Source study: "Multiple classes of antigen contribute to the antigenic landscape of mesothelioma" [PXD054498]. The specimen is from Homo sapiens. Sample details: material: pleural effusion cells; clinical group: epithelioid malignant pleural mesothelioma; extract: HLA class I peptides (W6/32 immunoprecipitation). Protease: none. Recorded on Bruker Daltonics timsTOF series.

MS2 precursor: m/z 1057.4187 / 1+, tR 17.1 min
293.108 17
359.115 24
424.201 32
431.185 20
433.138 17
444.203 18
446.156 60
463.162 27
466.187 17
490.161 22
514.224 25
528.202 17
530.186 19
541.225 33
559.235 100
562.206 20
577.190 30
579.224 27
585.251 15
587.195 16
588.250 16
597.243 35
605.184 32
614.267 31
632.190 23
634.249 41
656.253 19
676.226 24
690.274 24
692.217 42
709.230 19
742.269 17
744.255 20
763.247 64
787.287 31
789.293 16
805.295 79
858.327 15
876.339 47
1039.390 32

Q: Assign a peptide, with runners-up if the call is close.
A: ISDQDMDAY
Confidence: 0.90

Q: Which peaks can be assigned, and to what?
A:
* 742.269 = y(6)
* 444.203 = b(4)
* 559.235 = b(5)
* 690.274 = b(6)
* 805.295 = b(7)
* 876.339 = b(8)
* 541.225 = b(5)-H2O
* 787.287 = b(7)-H2O
* 858.327 = b(8)-H2O
* 1039.390 = precursor-H2O
* 359.115 = DQD internal
* 433.138 = DMDA internal
* 446.156 = SDQD internal
* 490.161 = DQDM internal

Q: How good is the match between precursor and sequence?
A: Error +4.2 ppm vs. calculated m/z 1057.4143.

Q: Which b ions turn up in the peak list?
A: b4, b5, b6, b7 and b8.

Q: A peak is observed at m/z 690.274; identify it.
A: The ion b(6) accounts for m/z 690.274: the first 6 residues (ISDQDM), charge 1+.